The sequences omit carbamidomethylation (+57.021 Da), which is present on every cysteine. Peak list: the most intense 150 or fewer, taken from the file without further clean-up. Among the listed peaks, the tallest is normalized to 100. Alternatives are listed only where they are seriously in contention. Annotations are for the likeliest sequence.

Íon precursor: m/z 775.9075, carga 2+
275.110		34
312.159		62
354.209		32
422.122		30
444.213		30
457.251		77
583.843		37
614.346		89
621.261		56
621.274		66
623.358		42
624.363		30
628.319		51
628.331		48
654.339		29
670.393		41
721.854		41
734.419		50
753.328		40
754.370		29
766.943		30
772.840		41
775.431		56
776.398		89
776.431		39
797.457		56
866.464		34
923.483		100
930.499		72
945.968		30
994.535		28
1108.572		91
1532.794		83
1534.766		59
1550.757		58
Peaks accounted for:
| m/z | ion |
|---|---|
| 866.46 | y7 |
| 923.48 | y8 |
| 994.54 | y9 |
| 1108.57 | y10 |
| 628.33 | b6 |
| 312.16 | b3-H2O |
| 444.21 | int. NLTD |
Putative peptide: DLTLNAGLYNLTDK - 90%
Chemical formula: C68H111N17O24 | Error: +1.1 ppm | Share of listed intensity explained: 22% | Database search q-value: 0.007 | Neutral mass: 1549.800 Da

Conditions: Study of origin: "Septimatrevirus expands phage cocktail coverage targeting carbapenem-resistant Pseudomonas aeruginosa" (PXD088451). Digestion: trypsin. The mass spectrometer used for acquisition was timsTOF HT.